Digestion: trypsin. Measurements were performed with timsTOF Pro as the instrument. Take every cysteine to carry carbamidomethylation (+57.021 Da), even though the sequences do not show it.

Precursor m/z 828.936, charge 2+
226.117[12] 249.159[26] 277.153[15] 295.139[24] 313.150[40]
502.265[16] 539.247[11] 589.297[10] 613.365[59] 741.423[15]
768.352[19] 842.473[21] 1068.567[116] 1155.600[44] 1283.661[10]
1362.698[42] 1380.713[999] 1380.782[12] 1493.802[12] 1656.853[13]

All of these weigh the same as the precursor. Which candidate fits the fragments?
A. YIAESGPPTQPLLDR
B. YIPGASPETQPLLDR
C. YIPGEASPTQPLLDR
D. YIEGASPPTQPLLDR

B. Looking at matched b and y ions, we get 6 for A, 11 for B, 7 for C and 6 for D.

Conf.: secure, 99%
Peak identities:
y(5) 613.365
y(6) 741.423
y(7) 842.473
y(9) 1068.567
y(10) 1155.600
y(12) 1283.661
y(13) 1380.713
y(14) 1493.802
b(2) 277.153
b(5) 502.265
b(6) 589.297
y(13)-H2O 1362.698
a(2) 249.159
p 1656.853
int. QP 226.117
int. PGAS 313.150
int. PGASPE 539.247